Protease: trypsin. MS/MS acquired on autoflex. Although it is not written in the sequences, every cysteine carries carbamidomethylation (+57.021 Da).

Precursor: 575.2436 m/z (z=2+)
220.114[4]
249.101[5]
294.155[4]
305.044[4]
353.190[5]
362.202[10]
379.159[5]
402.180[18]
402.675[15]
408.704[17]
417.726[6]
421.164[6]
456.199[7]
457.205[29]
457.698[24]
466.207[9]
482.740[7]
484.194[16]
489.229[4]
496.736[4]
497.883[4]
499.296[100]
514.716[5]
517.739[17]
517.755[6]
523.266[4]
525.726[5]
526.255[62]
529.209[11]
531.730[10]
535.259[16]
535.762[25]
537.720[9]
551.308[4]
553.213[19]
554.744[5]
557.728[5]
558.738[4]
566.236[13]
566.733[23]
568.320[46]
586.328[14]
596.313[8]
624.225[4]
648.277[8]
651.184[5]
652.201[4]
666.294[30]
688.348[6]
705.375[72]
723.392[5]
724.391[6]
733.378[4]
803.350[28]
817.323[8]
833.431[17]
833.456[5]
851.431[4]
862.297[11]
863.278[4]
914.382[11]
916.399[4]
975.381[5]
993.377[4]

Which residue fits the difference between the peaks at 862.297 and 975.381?
The peaks are 113.084 apart, matching leucine or isoleucine (L/I) with residue mass 113.084.

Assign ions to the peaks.
m/z 499.296: y4
m/z 705.375: y6-H3PO4
m/z 526.255: precursor-H3PO4++
m/z 568.320: y5-H3PO4
m/z 666.294: y5
m/z 457.205: y7-H2O++
m/z 803.350: y6
m/z 457.698: y7-NH3++
m/z 566.733: precursor-NH3++
m/z 553.213: b5-H3PO4
m/z 402.180: y6++
m/z 833.431: y7-H3PO4
m/z 484.194: b4
m/z 566.236: precursor-H2O++
m/z 862.297: b7
m/z 914.382: y7-NH3
m/z 531.730: y8++
m/z 466.207: y7++
m/z 648.277: y5-H2O
m/z 482.740: y8-H3PO4++
m/z 456.199: a4
m/z 651.184: b5
m/z 975.381: b8
m/z 353.190: y6-H3PO4++

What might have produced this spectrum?
SMQHS(ph)PNLR
ID confidence: 99%

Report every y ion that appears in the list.
y4, y5, y6, y7 and y8.

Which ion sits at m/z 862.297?
m/z: 862.297 | Ion: b7 | Description: the first 7 residues (SMQHSPN), charge 1+

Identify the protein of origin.
Nebulette (NEBL, O76041), residues 949 to 957.

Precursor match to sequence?
Computed m/z 575.2472, giving -6.2 ppm error.